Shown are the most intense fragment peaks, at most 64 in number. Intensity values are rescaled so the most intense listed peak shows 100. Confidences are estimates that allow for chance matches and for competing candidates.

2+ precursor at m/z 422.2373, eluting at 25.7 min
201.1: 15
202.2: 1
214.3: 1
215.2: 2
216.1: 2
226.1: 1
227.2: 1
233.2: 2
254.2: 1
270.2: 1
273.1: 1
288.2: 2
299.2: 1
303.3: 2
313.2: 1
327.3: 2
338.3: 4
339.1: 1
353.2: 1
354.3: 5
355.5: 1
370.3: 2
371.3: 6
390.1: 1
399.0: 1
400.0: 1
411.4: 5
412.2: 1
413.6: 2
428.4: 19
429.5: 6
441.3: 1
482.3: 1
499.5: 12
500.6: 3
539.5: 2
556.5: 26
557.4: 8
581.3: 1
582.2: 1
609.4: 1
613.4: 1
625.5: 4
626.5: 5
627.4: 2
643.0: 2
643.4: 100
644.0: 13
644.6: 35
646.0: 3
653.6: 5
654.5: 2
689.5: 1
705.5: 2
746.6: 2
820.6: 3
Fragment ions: {"371.3": "y3 +PVR", "428.4": "y4 +G", "499.5": "y5 +A", "556.5": "y6 +G", "643.4": "y7 +S", "201.1": "b2 +SL", "354.3": "y3-NH3", "411.4": "y4-NH3", "625.5": "y7-H2O", "626.5": "y7-NH3", "355.5": "y3-NH3 isotope", "412.2": "y4-NH3 isotope", "429.5": "y4 isotope", "500.6": "y5 isotope", "557.4": "y6 isotope", "627.4": "y7-NH3 isotope"}
Proposed sequence: SLSGAGPVR - 0.99
PTMs: none | Chemical formula: C35H62N12O12 | Theoretical neutral mass: 842.4610 Da | Bonds covered: 5 of 8 | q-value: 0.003 | Observed mass: 842.460 Da | Cleavage: one end was not made by the enzyme | Order not fixed by the main ion series: S1-L2, P7-R9

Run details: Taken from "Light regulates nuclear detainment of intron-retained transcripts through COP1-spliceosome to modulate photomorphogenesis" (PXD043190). Species of origin: Arabidopsis thaliana. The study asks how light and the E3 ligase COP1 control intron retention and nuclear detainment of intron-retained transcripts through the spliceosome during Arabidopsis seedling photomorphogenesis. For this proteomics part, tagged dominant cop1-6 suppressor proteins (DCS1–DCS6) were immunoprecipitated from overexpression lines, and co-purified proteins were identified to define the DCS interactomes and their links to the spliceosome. Experimental condition: genotype: DCS4 overexpression (Flag tag); treatment: immunoprecipitation bait DCS4 (Flag tag). Cleaved with trypsin. Measured on Orbitrap Fusion (HCD). Fragment masses are of low resolution, good to about 0.5 m/z.